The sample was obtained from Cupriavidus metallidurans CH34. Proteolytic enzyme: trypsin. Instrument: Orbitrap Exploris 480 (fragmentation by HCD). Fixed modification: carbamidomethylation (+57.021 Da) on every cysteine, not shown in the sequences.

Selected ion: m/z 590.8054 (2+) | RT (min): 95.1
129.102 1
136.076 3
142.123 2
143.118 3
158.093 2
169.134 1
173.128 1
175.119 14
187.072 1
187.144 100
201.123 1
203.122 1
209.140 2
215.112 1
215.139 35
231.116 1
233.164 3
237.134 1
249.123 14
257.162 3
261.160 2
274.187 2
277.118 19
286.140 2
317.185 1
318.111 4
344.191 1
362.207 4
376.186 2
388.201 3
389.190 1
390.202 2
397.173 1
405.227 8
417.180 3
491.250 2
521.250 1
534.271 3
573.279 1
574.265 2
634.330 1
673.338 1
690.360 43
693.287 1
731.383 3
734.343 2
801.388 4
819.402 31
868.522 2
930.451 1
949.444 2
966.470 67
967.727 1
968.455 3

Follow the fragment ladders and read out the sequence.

Given a precursor m/z of 590.8054 and a charge of 2+, the neutral mass equals 1179.596 Da.

y ions in order from the C-terminus, measured from water plus a proton (19.018):
y1 175.119: +156.101 = R
y2 274.187: +99.068 = V
y3 405.227: +131.040 = M
y4 534.271: +129.044 = E
y(n) 690.360: +156.089 = possibly R, or G + V (order not shown)
y(n) 819.402: +129.042 = E
y(n) 966.470: +147.068 = F
Subtract the last y ion from the whole peptide (MH+): 214.13 = possibly L/I + T (order not shown)

With a proton (1.007) as the starting point, the b ladder from the N-terminus reads:
b2 215.139: +214.132 = possibly L/I + T (order not shown)
b3 362.207: +147.068 = F
b4 491.250: +129.043 = E

So far the sequence reads <gap 214.132>FE<gap 156.089>EMVR, with masses in place of the unread parts.

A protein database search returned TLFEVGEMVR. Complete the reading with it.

Gap 214.132 -> TL (214.132)
Gap 156.089 -> VG (156.090)
Whole peptide: calculated 1179.596 Da, measured 1179.596.

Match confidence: confident
What each peak is: 187.144 a2 | 966.470 y8 | 690.360 y6 | 215.139 b2 | 819.402 y7 | 277.118 int FE | 249.123 int FE-28 | 175.119 y1 | 405.227 y3 | 801.388 y7-18 | 362.207 b3 | 318.111 int GEM | 534.271 y4 | 257.162 y2-17 | 233.164 int LF-28 | 388.201 y3-17 | 417.180 int VGEM | 491.250 b4 | 286.140 int EVG | 158.093 y1-17 | 390.202 int LFE | 261.160 int LF | 949.444 y8-17 | 376.186 int FEV | 574.265 y5-17 | 274.187 y2 | 187.072 int GE | 673.338 y6-17 | 231.116 int MV | 573.279 y5-18 | 203.122 int MV-28